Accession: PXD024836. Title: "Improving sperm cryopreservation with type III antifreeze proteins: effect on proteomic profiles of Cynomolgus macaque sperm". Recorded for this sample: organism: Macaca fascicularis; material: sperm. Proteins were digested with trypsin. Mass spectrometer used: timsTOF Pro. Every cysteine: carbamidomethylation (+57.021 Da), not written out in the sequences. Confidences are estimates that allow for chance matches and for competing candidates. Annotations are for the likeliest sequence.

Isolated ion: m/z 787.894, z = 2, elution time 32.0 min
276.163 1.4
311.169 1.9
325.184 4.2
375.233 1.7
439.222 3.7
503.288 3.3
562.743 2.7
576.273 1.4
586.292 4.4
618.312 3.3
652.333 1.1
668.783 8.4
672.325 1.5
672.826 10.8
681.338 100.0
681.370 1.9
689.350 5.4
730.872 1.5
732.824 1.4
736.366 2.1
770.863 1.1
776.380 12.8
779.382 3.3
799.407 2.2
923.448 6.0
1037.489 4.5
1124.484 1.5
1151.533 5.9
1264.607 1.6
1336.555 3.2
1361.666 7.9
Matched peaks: y2 = 276.163 | y3 = 375.233 | y4 = 503.288 | y5 = 618.312 | y6 = 689.350 | y7 = 776.380 | y8 = 923.448 | y9 = 1037.489 | y10 = 1151.533 | y10^2+ = 576.273 | y11 = 1264.607 | y12 = 1361.666 | y12^2+ = 681.338 | y13^2+ = 730.872 | b3 = 311.169 | b6 = 652.333 | b7 = 799.407 | y6-17 = 672.325 | y12-17^2+ = 672.826 | p-17^2+ = 779.382 | int. PLN = 325.184 | int. PLNN = 439.222 | int. PLNNF = 586.292
Call: NVPLNNFSADQVTR 0.99
Modified residues: none; Theoretical neutral mass: 1573.7849 Da; Bond coverage: 12 of 13; Measured neutral mass: 1573.773 Da; Residues whose order the peaks leave open: T13-R14